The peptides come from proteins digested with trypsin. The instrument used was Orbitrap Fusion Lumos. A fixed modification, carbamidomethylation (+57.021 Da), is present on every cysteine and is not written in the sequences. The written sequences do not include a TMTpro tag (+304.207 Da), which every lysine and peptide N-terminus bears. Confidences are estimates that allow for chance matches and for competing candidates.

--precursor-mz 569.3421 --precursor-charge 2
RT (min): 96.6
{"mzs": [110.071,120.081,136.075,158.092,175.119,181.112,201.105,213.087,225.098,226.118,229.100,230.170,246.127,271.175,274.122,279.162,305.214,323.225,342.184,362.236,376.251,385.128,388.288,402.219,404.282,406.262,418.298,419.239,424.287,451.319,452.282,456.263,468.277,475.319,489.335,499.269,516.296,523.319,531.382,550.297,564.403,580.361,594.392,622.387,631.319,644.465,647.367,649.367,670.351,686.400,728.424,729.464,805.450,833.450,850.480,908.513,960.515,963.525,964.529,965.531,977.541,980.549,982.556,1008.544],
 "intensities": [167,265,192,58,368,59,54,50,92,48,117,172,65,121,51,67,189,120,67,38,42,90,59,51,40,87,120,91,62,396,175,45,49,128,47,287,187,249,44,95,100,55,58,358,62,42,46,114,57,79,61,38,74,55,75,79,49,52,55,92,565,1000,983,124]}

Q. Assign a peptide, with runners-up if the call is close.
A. FAVPMLR
How sure: 99%

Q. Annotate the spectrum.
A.
imm. F	120.08
y1-NH3	158.09
y1	175.12
y2-NH3	271.18
whole tag	305.21
PML internal	342.18
y3-NH3	402.22
y3	419.24
a1	424.29
b1	452.28
y4-NH3	499.27
y4	516.30
b2	523.32
a3	594.39
b3	622.39
y6	686.40
b5	850.48

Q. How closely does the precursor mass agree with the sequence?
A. Error -0.4 ppm vs. calculated m/z 569.3423.

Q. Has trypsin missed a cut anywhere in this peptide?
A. No missed cleavages.

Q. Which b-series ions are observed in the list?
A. b1, b2, b3 and b5.